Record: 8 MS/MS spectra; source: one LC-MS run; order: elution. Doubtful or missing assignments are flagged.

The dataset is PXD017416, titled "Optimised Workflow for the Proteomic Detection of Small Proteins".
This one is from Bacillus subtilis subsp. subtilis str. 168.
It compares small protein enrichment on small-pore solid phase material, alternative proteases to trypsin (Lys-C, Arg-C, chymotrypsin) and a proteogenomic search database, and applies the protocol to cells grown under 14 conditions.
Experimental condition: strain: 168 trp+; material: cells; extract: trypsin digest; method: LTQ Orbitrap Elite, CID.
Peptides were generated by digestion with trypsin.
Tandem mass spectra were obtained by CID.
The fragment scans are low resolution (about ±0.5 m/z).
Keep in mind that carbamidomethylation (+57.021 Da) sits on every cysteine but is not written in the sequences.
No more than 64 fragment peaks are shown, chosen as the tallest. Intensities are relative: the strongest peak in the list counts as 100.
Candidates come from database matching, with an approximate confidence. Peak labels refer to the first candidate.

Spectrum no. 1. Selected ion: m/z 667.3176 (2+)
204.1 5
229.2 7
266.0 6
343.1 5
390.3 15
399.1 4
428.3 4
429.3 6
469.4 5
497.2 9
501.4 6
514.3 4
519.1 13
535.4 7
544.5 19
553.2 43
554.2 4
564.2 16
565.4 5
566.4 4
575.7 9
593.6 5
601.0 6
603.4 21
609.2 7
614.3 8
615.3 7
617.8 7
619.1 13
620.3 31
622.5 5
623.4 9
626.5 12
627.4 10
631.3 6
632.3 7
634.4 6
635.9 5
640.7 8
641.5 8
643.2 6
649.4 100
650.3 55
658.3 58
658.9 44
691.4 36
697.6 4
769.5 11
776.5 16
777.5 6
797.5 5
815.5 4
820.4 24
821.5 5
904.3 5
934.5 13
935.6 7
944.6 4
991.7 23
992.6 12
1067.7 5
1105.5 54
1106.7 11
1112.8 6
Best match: no peptide assigned
Precursor neutral mass: 1332.621 Da

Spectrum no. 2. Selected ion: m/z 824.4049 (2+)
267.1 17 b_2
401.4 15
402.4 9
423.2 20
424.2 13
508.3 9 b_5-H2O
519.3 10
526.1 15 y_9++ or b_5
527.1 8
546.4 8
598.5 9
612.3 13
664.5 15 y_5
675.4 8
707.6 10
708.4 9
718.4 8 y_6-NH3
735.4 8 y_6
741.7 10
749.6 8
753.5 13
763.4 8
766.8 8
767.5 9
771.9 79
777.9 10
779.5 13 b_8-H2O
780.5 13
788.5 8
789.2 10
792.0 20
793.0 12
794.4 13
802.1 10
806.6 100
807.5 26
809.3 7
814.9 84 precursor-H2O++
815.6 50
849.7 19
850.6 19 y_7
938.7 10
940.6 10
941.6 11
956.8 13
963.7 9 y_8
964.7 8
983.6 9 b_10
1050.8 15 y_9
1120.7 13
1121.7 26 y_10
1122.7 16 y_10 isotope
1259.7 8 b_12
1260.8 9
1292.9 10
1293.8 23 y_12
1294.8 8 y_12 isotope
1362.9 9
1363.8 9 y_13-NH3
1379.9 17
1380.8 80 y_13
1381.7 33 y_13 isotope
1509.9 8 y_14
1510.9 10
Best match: HESGDASIN[Deamidated]AYLVNR via the M+1 peak
P(correct): 0.50
Not ruled out: HESGDASINAYLVNR via the M+2 peak [0.35]
Precursor neutral mass: 1646.795 Da (M+1 peak)

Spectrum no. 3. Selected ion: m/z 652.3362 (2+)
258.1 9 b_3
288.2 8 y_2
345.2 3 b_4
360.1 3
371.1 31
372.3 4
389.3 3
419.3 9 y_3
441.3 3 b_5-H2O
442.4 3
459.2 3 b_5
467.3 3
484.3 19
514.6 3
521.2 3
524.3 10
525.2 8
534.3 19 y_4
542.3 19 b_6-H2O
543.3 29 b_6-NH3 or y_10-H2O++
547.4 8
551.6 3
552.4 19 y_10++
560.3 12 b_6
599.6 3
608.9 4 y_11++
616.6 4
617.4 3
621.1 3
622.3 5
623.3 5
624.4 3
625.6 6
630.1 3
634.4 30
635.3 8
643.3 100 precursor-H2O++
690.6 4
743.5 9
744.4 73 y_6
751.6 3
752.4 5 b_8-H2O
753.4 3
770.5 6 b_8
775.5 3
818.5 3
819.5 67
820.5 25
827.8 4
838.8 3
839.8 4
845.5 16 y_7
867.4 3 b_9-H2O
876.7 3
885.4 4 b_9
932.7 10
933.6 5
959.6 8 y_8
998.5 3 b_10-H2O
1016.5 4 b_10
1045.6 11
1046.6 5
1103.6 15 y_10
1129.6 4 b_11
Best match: SLGSNTPIN[Deamidated]MIR
P(correct): 0.99
Not ruled out: none close
Matched intensity: 53% | Precursor neutral mass: 1302.658 Da

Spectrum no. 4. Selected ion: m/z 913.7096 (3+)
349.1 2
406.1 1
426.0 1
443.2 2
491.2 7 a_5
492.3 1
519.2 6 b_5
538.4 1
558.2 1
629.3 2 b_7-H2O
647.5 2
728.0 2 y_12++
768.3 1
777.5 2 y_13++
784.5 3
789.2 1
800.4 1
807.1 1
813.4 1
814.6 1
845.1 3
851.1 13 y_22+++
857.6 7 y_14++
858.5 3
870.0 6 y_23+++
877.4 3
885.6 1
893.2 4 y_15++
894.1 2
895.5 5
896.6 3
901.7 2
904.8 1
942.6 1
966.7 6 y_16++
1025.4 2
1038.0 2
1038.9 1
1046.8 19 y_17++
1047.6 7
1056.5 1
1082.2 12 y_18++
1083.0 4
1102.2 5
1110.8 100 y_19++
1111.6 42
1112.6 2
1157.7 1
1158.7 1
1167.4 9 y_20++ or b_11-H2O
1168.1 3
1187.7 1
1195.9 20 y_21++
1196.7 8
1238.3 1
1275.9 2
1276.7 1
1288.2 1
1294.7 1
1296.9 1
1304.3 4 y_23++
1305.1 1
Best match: MGCGIGACFACVCHTNESETSYVK via the M+1 peak
P(correct): 0.98
Not ruled out: none close
Matched intensity: 62% | Precursor neutral mass: 2738.107 Da (M+1 peak)

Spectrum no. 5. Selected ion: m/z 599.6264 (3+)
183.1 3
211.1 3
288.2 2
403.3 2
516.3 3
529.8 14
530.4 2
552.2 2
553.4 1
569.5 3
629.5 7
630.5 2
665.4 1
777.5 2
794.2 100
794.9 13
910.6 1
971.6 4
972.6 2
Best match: no peptide assigned
Precursor neutral mass: 1795.857 Da

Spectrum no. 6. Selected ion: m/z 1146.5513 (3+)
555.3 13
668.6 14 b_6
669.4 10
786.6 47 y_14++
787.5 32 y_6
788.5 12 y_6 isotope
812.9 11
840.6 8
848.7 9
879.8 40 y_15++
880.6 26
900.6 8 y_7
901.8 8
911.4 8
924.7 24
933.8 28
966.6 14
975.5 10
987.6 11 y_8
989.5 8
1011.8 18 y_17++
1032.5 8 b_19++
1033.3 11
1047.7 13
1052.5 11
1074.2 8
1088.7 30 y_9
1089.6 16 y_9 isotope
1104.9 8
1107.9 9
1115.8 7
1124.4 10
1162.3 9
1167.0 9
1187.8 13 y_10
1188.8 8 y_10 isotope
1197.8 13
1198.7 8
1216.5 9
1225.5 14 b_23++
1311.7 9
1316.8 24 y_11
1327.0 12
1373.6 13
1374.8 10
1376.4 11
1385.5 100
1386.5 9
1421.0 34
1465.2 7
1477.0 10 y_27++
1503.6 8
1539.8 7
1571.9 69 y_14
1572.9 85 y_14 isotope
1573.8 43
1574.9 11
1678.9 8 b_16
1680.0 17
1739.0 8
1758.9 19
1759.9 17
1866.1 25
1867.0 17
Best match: IKNQIAPGTEGGFTTYWPTGEVTSIYDACMK via the M+2 peak
P(correct): 0.45
Not ruled out: IKN[Deamidated]QIAPGTEGGFTTYWPTGEVTSIYDACMK via the M+1 peak [0.40]; IKNQ[Deamidated]IAPGTEGGFTTYWPTGEVTSIYDACMK via the M+1 peak [0.10]
Precursor neutral mass: 3436.632 Da (M+2 peak)

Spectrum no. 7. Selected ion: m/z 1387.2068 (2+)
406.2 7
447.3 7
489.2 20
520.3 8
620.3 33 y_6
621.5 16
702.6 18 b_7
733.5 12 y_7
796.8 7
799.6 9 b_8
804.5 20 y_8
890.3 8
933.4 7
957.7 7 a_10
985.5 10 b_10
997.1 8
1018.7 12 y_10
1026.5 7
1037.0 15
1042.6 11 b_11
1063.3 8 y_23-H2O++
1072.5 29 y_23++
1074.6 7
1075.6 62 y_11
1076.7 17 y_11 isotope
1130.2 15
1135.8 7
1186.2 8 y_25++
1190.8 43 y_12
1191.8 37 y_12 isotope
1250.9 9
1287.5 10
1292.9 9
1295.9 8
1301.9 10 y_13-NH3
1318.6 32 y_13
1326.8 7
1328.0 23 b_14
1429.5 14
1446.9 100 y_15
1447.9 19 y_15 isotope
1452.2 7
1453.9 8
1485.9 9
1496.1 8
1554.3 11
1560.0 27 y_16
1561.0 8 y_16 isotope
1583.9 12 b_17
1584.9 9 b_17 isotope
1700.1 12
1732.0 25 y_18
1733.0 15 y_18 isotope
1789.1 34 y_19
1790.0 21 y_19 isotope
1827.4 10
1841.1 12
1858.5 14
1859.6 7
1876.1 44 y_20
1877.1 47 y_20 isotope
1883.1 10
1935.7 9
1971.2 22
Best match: ALFALDAPVSGGDIGAQN[Deamidated]GTLAIMVGGEK
P(correct): 0.98
Not ruled out: none close
Matched intensity: 69% | Precursor neutral mass: 2772.399 Da

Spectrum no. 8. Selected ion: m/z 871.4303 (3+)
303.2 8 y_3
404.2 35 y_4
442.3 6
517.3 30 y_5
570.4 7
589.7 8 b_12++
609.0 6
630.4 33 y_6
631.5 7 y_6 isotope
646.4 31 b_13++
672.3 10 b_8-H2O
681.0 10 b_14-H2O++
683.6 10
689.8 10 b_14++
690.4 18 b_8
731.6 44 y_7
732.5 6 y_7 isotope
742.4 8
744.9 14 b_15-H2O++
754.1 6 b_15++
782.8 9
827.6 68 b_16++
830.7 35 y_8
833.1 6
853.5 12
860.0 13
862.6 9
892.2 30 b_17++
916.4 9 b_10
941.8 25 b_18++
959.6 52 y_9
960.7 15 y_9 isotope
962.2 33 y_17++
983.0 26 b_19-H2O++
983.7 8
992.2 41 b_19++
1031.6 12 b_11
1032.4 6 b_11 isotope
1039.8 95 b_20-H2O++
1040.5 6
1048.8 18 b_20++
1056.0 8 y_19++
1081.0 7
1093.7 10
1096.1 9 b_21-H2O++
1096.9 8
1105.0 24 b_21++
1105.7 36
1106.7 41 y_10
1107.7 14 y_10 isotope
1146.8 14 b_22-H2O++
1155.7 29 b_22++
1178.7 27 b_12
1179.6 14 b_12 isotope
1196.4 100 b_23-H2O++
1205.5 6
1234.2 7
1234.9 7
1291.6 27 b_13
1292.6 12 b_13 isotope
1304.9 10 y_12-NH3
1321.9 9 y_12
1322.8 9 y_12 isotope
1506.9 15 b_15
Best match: AN[Deamidated]GGSNTSPEDFLSQFEVTLLTVGK
P(correct): 0.75
Not ruled out: ANGGSN[Deamidated]TSPEDFLSQFEVTLLTVGK [0.20]
Precursor neutral mass: 2611.269 Da